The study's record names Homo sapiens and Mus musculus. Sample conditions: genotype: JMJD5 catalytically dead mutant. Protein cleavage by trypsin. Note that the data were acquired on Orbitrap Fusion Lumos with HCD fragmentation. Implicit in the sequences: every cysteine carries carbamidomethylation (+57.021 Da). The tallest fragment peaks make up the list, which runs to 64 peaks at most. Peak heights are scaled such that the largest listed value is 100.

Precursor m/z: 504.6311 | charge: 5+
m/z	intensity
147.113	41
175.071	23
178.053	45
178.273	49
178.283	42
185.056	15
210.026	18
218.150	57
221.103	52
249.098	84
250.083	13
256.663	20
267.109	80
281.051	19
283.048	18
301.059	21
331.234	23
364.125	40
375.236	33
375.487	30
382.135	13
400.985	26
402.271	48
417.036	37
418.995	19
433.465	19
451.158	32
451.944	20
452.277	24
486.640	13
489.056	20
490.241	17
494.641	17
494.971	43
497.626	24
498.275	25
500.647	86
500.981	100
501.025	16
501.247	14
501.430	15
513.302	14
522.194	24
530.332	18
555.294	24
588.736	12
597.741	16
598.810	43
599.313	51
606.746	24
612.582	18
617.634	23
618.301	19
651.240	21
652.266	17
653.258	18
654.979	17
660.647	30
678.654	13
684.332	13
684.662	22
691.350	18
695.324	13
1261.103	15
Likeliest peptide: EHDSAEGSHTSGQSNGRDHQALAK
Match confidence: secure, 99%
Formula: C99H155N37O41; Theoretical neutral mass: 2518.1181 Da; Error: +0.4 ppm; Intensity explained: 43%; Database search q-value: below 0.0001; Precursor neutral mass: 2518.119 Da; Order not fixed by the main ion series: E1-H2, G7-T10, G12-Q13, G16-H19
Fragment ions:
| m/z | ion |
|---|---|
| 147.113 | y1 |
| 218.150 | y2 |
| 249.098 | b2-18 |
| 267.109 | b2 |
| 331.234 | y3 |
| 364.125 | b3-18 |
| 382.135 | b3 |
| 402.271 | y4 |
| 451.158 | b4-18 |
| 490.241 | y14^3+ |
| 498.275 | y9^2+ |
| 501.025 | prec-18^5+ |
| 513.302 | y5-17 |
| 522.194 | b5-18 |
| 530.332 | y5 |
| 555.294 | y10^2+ |
| 598.810 | y11^2+ |
| 599.313 | y11^2+ isotope |
| 617.634 | y18^3+ |
| 651.240 | b6-18 |
| 653.258 | b13-18^2+ |
| 660.647 | y19^3+ |
| 684.332 | y20^3+ |
| 684.662 | y20^3+ isotope |
| 691.350 | y13^2+ |